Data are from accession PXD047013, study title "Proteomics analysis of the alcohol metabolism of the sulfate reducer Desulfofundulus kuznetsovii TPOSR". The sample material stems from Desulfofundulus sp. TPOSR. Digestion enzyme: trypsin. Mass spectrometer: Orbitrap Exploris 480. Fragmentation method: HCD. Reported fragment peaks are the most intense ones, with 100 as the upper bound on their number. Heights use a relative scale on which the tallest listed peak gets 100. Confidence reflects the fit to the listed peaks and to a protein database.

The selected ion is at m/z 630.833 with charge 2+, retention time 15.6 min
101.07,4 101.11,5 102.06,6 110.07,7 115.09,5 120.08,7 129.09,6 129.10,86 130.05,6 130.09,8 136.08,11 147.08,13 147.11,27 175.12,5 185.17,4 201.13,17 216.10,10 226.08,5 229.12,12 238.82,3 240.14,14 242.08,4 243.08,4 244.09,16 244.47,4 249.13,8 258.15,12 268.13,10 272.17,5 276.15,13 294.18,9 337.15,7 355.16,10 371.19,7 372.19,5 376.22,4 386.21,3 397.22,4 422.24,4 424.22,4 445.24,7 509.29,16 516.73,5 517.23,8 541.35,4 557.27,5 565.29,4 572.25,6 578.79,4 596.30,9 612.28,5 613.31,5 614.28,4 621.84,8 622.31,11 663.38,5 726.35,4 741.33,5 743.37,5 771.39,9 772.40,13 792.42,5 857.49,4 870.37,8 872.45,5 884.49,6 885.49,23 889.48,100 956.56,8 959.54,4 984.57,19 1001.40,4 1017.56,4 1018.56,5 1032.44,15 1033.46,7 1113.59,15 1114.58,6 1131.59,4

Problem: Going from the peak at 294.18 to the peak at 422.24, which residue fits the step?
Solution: Subtraction gives 128.06, which matches the residue mass of glutamine (Q) (128.06).

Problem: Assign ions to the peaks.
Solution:
| m/z | ion |
|---|---|
| 889.48 | y8 |
| 129.10 | y1-H2O |
| 147.11 | y1 |
| 509.29 | y9++ |
| 244.09 | b2 |
| 622.31 | parent-NH3++ |
| 216.10 | a2 |
| 355.16 | b3-NH3 |
| 596.30 | int PEGALQ |
| 294.18 | y2 |
| 130.09 | y1-NH3 |
| 371.19 | int EGAL |
| 445.24 | y8++ |
| 120.08 | Imm-F |
| 102.06 | Imm-E |
| 792.42 | y7 |
| 226.08 | b2-H2O |
| 372.19 | b3 |
| 872.45 | y8-NH3 |
| 101.11 | Imm-K |
| 1018.56 | y9 isotope |
| 663.38 | y6 |
| 1017.56 | y9 |
| 726.35 | b7 |
| 422.24 | y3 |
| 101.07 | Imm-Q |
| 565.29 | y10-NH3++ |

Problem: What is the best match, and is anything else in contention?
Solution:
1. NEKPEGALQFK: probable

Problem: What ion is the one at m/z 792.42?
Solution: The peak at m/z 792.42 belongs to y7, i.e. the last 7 residues (EGALQFK), charge 1+.

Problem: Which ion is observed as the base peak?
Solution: The identity of the m/z 889.48 peak is y8: the last 8 residues (PEGALQFK), charge 1+.